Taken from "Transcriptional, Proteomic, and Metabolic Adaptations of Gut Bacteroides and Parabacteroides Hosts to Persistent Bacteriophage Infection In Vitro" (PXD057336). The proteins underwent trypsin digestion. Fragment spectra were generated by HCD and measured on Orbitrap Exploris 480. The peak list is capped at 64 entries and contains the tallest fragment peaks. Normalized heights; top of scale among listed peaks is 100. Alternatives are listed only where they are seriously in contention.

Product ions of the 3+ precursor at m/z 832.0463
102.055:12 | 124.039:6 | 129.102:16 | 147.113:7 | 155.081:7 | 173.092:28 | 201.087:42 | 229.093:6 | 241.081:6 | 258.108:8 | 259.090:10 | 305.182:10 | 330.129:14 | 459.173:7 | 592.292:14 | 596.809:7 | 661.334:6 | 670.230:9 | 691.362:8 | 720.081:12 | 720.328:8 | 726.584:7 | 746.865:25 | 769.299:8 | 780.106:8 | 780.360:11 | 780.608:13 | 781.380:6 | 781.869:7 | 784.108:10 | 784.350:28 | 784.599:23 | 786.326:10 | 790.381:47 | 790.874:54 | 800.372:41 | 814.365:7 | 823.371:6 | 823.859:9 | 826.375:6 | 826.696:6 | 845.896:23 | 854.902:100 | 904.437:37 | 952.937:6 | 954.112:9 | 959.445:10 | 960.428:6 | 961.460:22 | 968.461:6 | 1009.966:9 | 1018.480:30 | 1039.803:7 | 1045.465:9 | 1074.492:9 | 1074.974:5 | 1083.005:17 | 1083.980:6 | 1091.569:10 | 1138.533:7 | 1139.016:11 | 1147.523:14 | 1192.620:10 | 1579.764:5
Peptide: AEEENNVESGNETGNTKVSAEGTK
Match confidence: 99%
Modifications: none; Formula: C98H160N30O46; Precursor error: +2.7 ppm; Neutral mass: 2493.117 Da; Order taken from the database: A1-E2, G10-N11, G14-K17, S19-E21, G22-T23
Annotation: imm(E) at 102.055, y1-H2O at 129.102, y1 at 147.113, a2 at 173.092, b2 at 201.087, int NN at 229.093, int EE-H2O at 241.081, int AEG at 258.108, int EE at 259.090, y3 at 305.182, b3 at 330.129, b4 at 459.173, y6 at 592.292, y12 2+ at 596.809, y13 2+ at 661.334, b6-NH3 at 670.230, y7 at 691.362, y15 2+ at 746.865, b7-NH3 at 769.299, y16-H2O 2+ at 781.380, y16-NH3 2+ at 781.869, b7 at 786.326, y16 2+ at 790.381, parent-NH3 3+ at 826.375, y17-H2O 2+ at 845.896, y17 2+ at 854.902, y18 2+ at 904.437, y19-NH3 2+ at 952.937, y19 2+ at 961.460, y20-NH3 2+ at 1009.966, y20 2+ at 1018.480, y21-NH3 2+ at 1074.492, y21 2+ at 1083.005, y11 at 1091.569, y22-NH3 2+ at 1139.016, y22 2+ at 1147.523, y12 at 1192.620, y16 at 1579.764